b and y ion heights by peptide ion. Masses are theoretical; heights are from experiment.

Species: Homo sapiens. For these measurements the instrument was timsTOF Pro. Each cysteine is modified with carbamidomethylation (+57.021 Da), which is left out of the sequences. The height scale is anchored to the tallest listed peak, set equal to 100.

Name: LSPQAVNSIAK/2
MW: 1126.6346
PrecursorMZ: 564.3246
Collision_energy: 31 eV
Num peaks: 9
331.234 32 y3+
418.266 41 y4+
532.309 50 y5+
631.377 41 y6+
702.414 100 y7+
710.383 20 b7+
830.473 69 y8+
910.499 3 b9+
927.526 59 y9+

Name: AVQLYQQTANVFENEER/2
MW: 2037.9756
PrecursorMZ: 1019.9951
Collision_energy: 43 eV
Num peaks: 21
299.171 57 b3+
304.162 60 y2+
412.255 52 b4+
433.204 55 y3+
547.247 100 y4+
575.319 36 b5+
676.290 71 y5+
703.377 48 b6+
823.358 83 y6+
831.436 44 b7+
922.427 67 y7+
932.484 52 b8+
1003.521 36 b9+
1036.469 35 y8+
1107.506 65 y9+
1117.564 25 b10+
1208.554 36 y10+
1216.632 51 b11+
1336.613 63 y11+
1464.671 48 y12+
1627.735 45 y13+

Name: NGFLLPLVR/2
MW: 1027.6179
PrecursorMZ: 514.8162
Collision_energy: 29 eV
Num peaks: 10
274.187 6 y2+
319.140 27 b3+
387.271 7 y3+
432.224 7 b4+
484.324 100 y4+
597.408 72 y5+
642.361 7 b6+
710.492 45 y6+
857.561 16 y7+
914.582 7 y8+

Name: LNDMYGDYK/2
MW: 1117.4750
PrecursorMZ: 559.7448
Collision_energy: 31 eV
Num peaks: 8
310.176 46 y2+
343.161 43 b3+
425.203 49 y3+
482.225 100 y4+
645.288 77 y5+
776.328 38 y6+
891.355 38 y7+
1005.398 21 y8+

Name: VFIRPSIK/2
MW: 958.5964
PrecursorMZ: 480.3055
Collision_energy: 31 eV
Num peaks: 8
347.229 55 y3+
444.282 48 y4+
516.329 53 b4+
600.383 54 y5+
700.414 47 b6+
713.467 38 y6+
813.498 25 b7+
860.535 100 y7+

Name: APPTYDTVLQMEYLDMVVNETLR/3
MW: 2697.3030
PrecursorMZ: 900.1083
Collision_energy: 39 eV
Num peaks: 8
632.336 30 y5+
731.405 44 y6+
830.473 100 y7+
845.404 40 b8+
958.488 51 b9+
961.514 21 y8+
1076.541 18 y9+
1086.547 35 b10+